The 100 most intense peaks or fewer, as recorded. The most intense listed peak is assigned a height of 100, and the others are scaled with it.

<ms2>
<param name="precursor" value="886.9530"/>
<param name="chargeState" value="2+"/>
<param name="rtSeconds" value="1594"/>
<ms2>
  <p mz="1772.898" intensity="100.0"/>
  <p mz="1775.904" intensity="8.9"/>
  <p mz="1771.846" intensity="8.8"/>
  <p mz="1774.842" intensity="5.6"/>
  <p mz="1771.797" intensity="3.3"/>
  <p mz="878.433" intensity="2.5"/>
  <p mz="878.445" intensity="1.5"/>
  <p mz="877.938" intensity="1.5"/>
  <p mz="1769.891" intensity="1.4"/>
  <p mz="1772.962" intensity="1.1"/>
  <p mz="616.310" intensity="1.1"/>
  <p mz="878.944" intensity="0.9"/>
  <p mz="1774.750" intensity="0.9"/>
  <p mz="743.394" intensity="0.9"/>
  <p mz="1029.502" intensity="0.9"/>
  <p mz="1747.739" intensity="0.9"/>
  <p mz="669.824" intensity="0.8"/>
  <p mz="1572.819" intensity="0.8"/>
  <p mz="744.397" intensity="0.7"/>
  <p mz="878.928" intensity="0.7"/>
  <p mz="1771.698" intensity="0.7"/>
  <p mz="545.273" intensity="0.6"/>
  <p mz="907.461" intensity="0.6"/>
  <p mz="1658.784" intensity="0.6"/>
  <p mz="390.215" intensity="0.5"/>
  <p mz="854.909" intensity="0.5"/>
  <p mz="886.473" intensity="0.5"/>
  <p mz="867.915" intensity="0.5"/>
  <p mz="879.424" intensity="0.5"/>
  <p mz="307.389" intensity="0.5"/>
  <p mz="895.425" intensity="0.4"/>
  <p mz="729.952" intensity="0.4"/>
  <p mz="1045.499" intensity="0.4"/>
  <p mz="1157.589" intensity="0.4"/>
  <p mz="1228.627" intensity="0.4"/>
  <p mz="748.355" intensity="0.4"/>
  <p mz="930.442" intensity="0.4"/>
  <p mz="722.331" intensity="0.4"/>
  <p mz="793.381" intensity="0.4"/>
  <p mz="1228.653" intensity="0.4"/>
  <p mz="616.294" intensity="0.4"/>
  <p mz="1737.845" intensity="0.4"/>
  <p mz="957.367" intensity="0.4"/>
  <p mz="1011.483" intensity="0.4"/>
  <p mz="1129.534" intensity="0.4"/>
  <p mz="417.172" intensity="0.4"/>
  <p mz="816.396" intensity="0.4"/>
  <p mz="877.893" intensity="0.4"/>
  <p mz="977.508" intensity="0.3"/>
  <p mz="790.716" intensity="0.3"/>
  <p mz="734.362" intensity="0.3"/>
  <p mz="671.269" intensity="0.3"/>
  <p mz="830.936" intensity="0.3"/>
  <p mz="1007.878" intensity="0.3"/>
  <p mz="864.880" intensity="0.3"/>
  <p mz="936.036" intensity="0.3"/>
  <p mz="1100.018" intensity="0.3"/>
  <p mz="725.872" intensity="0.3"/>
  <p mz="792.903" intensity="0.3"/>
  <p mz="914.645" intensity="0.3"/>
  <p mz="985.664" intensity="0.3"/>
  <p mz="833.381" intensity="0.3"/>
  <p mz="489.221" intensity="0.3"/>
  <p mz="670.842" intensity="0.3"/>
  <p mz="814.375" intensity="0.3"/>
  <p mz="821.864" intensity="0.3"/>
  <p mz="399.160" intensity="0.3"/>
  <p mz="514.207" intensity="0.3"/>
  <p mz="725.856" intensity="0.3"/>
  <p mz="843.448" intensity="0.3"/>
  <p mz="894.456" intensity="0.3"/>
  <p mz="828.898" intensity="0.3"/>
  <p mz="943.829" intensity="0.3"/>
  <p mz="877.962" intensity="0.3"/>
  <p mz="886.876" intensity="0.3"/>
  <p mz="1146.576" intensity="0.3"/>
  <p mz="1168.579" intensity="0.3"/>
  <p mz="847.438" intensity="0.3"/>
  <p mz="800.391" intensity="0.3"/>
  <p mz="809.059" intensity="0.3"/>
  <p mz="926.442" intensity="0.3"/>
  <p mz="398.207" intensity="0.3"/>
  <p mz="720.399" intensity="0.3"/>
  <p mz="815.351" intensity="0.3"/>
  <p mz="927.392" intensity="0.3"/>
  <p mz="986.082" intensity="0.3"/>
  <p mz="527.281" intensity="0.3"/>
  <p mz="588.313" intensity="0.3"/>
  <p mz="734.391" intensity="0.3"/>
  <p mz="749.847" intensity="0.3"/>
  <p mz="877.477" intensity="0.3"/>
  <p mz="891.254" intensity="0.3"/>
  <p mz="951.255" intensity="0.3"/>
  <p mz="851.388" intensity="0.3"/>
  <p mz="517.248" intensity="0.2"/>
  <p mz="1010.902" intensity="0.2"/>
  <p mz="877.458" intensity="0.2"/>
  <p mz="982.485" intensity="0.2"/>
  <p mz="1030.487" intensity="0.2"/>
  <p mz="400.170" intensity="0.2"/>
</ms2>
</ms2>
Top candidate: NSSQKAKYTLFDASGR
How sure: low
Competing matches: n/a
Identified fragments:
y_4: 390.215
y_9: 1029.502
y_10: 1157.589
y_11: 1228.627
b_4: 417.172
b_5: 545.273
b_6: 616.310
b_8: 907.461
y_7-NH3: 748.355
y_9-H2O: 1011.483
y_13-NH3^2+: 734.391
b_4-H2O: 399.160
a_6: 588.313
precursor-H2O^2+: 877.938
precursor-NH3^2+: 878.433
precursor: 1772.898
precursor-H2O^2+ isotope: 878.445
precursor-NH3^2+ isotope: 878.928
precursor-H2O^2+ 2nd isotope: 878.944
precursor-NH3^2+ 2nd isotope: 879.424

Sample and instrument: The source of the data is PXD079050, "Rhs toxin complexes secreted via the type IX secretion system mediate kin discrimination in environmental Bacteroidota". Organism: Chryseobacterium nematophagum. Sample details: material: culture supernatant (secreted proteins); genotype: wild type; time: overnight culture; extract: TCA precipitation. The protein sample was treated with trypsin for digestion. Instrument used: timsTOF HT.